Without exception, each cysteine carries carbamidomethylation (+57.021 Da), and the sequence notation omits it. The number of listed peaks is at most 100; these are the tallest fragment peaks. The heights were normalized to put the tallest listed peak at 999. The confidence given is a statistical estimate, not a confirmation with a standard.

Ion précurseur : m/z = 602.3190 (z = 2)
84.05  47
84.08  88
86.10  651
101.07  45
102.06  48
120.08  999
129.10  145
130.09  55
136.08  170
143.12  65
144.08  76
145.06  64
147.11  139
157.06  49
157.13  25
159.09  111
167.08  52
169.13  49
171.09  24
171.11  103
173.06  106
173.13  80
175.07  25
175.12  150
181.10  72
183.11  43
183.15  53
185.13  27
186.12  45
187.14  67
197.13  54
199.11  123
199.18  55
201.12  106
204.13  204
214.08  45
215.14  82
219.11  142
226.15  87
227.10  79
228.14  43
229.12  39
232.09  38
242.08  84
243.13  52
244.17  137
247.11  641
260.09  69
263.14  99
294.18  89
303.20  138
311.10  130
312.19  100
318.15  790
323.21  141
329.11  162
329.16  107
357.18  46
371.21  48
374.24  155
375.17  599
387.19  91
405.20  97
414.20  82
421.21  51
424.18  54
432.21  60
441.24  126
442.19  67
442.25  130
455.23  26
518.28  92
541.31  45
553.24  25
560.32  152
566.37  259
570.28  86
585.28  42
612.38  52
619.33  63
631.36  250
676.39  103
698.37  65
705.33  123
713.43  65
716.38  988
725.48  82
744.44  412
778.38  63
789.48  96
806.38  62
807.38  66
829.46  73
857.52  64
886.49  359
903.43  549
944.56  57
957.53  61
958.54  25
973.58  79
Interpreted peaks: 147.11 -> y1 +K, 405.20 -> y3 +EE, 518.28 -> y4 +L, 619.33 -> y5 +T, 716.38 -> y6 +P, 829.46 -> y7 +L, 886.49 -> y8 +G, 957.53 -> y9 +A, 247.11 -> b2 +(fo)-AF, 318.15 -> b3 +A, 375.17 -> b4 +G, 129.10 -> y1-18, 130.09 -> y1-17, 387.19 -> y3-18, 698.37 -> y6-18, 219.11 -> a2, 143.12 -> internal GL-28, 171.11 -> internal GL, 181.10 -> internal PT-18, 187.14 -> internal TL-28, 197.13 -> internal TL-18, 199.11 -> internal PT, 215.14 -> internal TL, 243.13 -> internal LE, 294.18 -> internal LPT-18, 312.19 -> internal LPT, 441.24 -> internal PTLE, 570.28 -> internal PTLEE, 84.05 -> immonium E-18, 84.08 -> immonium K-17, 86.10 -> immonium L/I, 102.06 -> immonium E, 120.08 -> immonium F
Peptide call: (fo)-AFAGLPTLEEK (probable)
Precursor mass error: +4.3 ppm
Explained intensity: 53%
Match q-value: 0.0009
Species: Sordaria macrospora
Neutral mass: 1202.623 Da
Stretches of unproven order: A1-F2

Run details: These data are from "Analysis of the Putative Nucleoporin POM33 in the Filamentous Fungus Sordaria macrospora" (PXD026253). Sample origin: Sordaria macrospora. Digestion enzyme: trypsin. Instrument: Q Exactive HF. Charge deconvolution was applied to those fragments whose charge was readable.